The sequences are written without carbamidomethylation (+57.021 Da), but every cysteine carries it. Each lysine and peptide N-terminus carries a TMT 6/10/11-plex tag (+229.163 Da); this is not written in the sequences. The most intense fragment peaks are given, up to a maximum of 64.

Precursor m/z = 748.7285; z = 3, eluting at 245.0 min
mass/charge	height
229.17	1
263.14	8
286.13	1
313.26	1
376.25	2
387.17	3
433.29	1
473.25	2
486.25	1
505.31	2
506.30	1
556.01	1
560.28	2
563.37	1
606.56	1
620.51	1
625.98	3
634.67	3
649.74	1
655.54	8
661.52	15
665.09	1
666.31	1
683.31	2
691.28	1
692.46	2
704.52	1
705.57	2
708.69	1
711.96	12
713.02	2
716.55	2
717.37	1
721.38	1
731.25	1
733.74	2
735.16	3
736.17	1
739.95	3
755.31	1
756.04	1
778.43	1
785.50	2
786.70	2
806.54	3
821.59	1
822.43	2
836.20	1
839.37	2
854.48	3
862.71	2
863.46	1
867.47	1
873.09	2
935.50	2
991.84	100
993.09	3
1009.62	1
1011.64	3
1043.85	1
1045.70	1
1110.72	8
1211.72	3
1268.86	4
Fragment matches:
263.14 y(2)
387.17 a(2)
655.54 b(10)++
661.52 b(14)+++
711.96 b(11)++
785.50 b(6)-H2O
822.43 y(5)
991.84 b(14)++
Ranking:
  ANPGFSMLDFLSDKPF [very high, 99%]
Monoisotopic mass: 2243.1702 Da
Precursor error: -2.9 ppm
Intensity explained: 59%
Cleavages seen: 3 of 15
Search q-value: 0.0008
Cleavage: one end was not made by the enzyme
Residues whose order the peaks leave open: A1-F10, S12-K14, P15-F16

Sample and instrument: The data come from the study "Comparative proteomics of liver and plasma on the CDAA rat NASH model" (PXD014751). The sample was taken from Rattus norvegicus. Sample conditions: strain: Han Wistar (RjHan:WI); time: 12 weeks on diet; diet: CDAA and CSAA animals mixed in one TMT plex. The enzyme used for digestion was trypsin. Spectra were recorded on Orbitrap Fusion Lumos using CID fragmentation. MS2 resolution: low (0.5 m/z tolerance).